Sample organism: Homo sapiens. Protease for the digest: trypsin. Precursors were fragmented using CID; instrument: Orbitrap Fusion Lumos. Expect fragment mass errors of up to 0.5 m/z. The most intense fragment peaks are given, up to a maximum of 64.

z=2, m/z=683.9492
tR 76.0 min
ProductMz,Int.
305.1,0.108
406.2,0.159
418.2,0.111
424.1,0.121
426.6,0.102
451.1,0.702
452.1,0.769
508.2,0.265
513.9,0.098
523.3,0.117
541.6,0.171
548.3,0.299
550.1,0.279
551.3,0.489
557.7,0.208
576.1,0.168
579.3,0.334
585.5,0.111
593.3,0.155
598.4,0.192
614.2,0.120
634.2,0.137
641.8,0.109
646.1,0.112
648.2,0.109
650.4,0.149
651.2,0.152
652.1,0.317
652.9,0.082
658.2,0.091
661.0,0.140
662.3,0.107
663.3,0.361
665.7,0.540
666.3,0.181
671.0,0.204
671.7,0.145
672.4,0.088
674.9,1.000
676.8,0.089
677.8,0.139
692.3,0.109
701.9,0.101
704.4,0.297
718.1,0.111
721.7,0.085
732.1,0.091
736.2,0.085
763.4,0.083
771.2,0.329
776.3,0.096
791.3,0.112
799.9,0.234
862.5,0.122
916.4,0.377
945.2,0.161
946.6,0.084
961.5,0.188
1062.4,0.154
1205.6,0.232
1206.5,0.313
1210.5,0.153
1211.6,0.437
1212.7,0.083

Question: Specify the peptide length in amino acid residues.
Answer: 7 residues long.

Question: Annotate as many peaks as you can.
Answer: 451.1 [y1], 550.1 [y2], 663.3 [y3], 791.3 [y4], 862.5 [y5], 961.5 [y6], 406.2 [b1], 576.1 [b3], 704.4 [b4], 916.4 [b6], 674.9 [precursor-H2O 2+]

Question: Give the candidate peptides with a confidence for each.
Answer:
  (+304.21)-TVAQLVK(+304.21) (prob. 0.99)